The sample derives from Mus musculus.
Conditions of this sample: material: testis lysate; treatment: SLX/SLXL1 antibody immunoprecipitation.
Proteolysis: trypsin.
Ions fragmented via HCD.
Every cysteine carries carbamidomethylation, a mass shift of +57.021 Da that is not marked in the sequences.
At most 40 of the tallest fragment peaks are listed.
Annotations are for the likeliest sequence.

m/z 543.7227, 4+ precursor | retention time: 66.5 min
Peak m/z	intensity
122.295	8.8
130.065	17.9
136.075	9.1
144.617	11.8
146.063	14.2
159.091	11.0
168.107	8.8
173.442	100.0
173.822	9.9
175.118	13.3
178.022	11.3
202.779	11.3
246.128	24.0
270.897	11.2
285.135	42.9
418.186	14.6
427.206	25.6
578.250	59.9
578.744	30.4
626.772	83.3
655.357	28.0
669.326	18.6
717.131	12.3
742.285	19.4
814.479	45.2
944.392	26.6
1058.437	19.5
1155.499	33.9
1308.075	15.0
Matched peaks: 175.118 y1 +R, 427.206 y3 +HD, 669.326 y5 +EI, 944.392 y7 +CD, 1058.437 y8 +N, 1155.499 y9 +P, 578.250 y9^2, 626.772 y10^2 +P, 418.186 y10^3, 285.135 b2 +FH, 159.091 immonium W
Proposed sequence: FHSDWCSPPNCDEIHDR
Assignment confidence: 99%
Elemental formula: C91H126N28O31S2
Error: +1.5 ppm
Bonds covered: 8 of 16
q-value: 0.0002
Protein: Spermatogenesis-associated protein 6 (Spata6, Q3U6K5)
Protein positions: 366-382
Precursor neutral mass: 2170.862 Da
Order not fixed by the main ion series: F1-H2, S3-S7, C11-D12, E13-I14, H15-D16